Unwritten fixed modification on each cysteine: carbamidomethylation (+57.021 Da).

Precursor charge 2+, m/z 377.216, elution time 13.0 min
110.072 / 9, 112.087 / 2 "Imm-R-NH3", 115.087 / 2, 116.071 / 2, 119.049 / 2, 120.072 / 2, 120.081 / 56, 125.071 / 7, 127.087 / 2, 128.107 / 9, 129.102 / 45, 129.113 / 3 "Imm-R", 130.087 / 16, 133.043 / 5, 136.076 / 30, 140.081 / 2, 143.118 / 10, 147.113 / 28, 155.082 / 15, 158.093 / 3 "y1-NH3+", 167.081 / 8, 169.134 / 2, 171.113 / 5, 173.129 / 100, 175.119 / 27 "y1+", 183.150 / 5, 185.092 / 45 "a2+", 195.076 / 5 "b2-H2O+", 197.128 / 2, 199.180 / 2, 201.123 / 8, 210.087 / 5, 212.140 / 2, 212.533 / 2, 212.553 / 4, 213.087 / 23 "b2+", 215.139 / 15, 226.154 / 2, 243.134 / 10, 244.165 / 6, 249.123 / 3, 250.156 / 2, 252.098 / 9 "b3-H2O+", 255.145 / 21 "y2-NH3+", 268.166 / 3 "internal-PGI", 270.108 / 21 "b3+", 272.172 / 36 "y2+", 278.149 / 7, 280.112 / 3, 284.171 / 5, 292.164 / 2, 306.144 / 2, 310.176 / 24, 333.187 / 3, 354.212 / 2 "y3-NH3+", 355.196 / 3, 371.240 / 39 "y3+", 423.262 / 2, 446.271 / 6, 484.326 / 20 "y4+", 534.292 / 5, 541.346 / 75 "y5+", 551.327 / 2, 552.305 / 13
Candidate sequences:
1. DPGIVPR | 98%
Modified residues: none
Theoretical neutral mass: 752.4181 Da
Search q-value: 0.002
Precursor neutral mass: 752.417 Da
Residues the ladder does not order: D1-P2

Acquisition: Proteins were cut into peptides with trypsin. Spectra from Q Exactive.